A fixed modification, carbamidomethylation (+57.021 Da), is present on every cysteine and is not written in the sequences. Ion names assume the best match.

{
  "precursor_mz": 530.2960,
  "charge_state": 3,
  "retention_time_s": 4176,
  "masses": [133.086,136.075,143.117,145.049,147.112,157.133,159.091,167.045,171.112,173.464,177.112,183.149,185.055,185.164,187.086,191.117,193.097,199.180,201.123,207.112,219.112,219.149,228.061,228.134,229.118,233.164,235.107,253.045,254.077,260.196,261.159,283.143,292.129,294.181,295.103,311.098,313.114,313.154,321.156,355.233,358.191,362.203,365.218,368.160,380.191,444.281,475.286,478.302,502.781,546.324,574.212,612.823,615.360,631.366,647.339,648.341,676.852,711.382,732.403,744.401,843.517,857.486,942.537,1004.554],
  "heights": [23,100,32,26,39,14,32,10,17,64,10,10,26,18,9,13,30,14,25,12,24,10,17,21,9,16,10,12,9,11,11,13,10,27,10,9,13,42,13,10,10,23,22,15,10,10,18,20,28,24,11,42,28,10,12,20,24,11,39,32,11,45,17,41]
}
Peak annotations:
147.112 y1
362.203 y4
475.286 y5
546.324 y6
732.403 y7
942.537 y9
171.112 b2
355.233 b4
647.339 b6
358.191 y7-NH3(2+)
143.117 a2
136.075 Imm-Y
159.091 Imm-W
Ranking:
1. AVIAYEPIWAIGTGK - 99%
Modifications: none
Calculated mass: 1587.8661 Da
Intensity explained: 28%
Cleavages seen: 8 of 14
Observed mass: 1587.866 Da
Termini: one end was not made by the enzyme

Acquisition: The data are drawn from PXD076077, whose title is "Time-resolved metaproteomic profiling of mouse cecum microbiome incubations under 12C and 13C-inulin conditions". The sample was digested using trypsin. Fragment spectra were generated by HCD and measured on Orbitrap Fusion.